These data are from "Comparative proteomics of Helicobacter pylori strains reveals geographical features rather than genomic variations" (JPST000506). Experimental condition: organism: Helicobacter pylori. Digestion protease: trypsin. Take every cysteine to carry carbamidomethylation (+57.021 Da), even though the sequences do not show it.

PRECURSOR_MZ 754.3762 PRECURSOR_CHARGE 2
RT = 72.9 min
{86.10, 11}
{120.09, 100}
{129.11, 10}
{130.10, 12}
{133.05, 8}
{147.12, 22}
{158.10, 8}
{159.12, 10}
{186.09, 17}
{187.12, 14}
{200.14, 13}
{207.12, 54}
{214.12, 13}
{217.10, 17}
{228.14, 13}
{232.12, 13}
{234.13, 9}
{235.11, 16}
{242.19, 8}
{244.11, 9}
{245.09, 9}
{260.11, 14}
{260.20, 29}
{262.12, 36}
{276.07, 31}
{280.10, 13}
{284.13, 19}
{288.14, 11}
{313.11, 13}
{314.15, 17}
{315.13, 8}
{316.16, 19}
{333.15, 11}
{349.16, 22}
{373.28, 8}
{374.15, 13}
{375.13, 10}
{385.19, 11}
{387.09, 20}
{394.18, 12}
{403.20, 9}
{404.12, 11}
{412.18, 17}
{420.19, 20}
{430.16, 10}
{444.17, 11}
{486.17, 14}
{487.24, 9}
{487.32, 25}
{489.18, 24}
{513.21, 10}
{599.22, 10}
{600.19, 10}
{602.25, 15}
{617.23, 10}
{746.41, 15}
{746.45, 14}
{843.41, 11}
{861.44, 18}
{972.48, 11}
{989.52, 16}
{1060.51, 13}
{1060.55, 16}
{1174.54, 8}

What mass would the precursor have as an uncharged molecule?
1506.738 Da, where the mass equals 2 times (m/z − 1.00728).

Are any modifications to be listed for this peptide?
Modifications to report: none.

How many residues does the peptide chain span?
It has 13 residues.

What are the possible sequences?
VSFNAQDCVNILK, probability 99%

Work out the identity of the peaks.
147.12 (y(1)); 260.20 (y(2)); 373.28 (y(3)); 487.32 (y(4)); 746.41 (y(6)); 861.44 (y(7)); 989.52 (y(8)); 1060.55 (y(9)); 242.19 (y(2)-H2O); 843.41 (y(7)-H2O); 972.48 (y(8)-NH3); 316.16 (b(3)-H2O)